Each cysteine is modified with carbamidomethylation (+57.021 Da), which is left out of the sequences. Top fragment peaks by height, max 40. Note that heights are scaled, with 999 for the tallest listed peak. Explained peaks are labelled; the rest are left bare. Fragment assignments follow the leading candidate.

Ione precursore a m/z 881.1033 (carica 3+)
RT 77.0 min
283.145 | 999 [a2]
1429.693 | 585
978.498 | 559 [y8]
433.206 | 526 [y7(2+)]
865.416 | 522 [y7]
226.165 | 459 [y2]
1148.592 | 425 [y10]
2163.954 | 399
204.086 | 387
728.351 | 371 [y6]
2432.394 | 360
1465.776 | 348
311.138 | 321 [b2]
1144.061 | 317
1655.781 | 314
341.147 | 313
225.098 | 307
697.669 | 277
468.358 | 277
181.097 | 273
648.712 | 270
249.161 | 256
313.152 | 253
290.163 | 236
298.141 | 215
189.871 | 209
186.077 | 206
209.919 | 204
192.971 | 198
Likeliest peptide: FYQNNK(+8)DFIDSLGLLHEQNMAK(+8), 0.90
PTMs: a heavy SILAC label on K6 and a heavy SILAC label on K22; Molecular formula: C105[13C]12H177N27[15N]4O36S; Precursor mass error: -3.7 ppm; Intensity explained: 40%; Bonds covered: 6 of 21; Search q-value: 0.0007; Taxon: Homo sapiens; Measured neutral mass: 2640.288 Da

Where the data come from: The sample was taken from Homo sapiens. Recorded for this sample: strain: HEK293; material: cells; extract: streptavidin pulldown; silac mix: light naive cells vs heavy SBP-tagged eIF4A1-expressing cells. Enzyme: trypsin. The measurements were made on Q Exactive.